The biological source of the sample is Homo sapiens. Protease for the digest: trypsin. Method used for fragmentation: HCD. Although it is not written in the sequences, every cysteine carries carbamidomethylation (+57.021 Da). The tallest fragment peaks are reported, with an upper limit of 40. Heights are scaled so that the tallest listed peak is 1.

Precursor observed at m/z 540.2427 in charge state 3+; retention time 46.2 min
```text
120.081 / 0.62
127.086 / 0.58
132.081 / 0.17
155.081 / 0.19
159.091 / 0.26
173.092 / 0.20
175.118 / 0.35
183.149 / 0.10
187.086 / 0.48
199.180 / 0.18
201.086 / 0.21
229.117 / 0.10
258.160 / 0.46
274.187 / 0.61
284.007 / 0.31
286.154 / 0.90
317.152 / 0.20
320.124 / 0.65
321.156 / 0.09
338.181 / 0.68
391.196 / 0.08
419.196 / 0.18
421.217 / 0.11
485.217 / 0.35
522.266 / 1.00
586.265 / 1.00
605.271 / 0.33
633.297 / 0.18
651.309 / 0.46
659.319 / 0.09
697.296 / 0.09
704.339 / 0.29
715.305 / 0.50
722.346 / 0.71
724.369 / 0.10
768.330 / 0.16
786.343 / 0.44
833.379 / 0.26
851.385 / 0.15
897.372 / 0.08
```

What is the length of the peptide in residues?
The peptide is 13 residues long.

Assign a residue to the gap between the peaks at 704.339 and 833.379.
Difference 129.040, in line with glutamate (E) (residue mass 129.043).

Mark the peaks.
y1+ 175.12
y2+ 338.18
y3+ 485.22
y4+ 586.27
y5+ 715.31
y6+ 786.34
b2+ 286.15
b5+ 605.27
b6+ 704.34
b7+ 833.38
y2-NH3+ 321.16
y3-CH4SO+ 421.22
y4-CH4SO+ 522.27
y5-CH4SO+ 651.31
y5-H2O+ 697.30
y6-CH4SO+ 722.35
y6-H2O+ 768.33
y7-CH4SO+ 851.39
y7-H2O+ 897.37
a2+ 258.16
EA-CO internal 173.09
EA internal 201.09
VE internal 229.12
FGD internal 320.12
F immonium 120.08
W immonium 159.09

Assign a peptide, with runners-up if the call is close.
1) VWFGDVEAETM[Oxidation]YR (confidence 0.99)